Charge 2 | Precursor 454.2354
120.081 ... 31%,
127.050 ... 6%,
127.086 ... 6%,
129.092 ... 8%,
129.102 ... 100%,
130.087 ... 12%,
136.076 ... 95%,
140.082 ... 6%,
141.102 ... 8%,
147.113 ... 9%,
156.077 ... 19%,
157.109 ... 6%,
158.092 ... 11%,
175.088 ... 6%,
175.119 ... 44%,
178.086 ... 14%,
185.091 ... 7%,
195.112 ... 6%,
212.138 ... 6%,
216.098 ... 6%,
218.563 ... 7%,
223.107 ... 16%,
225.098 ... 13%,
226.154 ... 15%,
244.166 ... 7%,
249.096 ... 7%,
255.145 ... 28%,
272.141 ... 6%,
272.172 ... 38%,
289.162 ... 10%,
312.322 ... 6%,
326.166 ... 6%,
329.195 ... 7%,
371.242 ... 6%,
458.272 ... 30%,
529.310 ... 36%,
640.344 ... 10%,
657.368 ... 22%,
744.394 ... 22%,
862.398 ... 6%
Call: YSQASVPR [very strong, 99%]
Modifications: none
Molecular formula: C39H62N12O13
Precursor error: +0.3 ppm
Share of listed intensity explained: 53%
Backbone bonds with an ion: 7 of 7
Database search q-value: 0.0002
Neutral mass: 906.456 Da
Order not shown by the fragments: none
Annotated peaks:
immonium Y: 136.076
y1-18: 157.109
y1-17: 158.092
y1: 175.119
SQ internal: 216.098
a2: 223.107
y2-17: 255.145
y2: 272.172
y3: 371.242
y4: 458.272
y5: 529.310
y6-17: 640.344
y6: 657.368
y7: 744.394

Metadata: Sample details: material: conidial surface peptides (trypsin shaving); medium: potato dextrose agar. Cleaved with trypsin. Instrument = Q Exactive HF.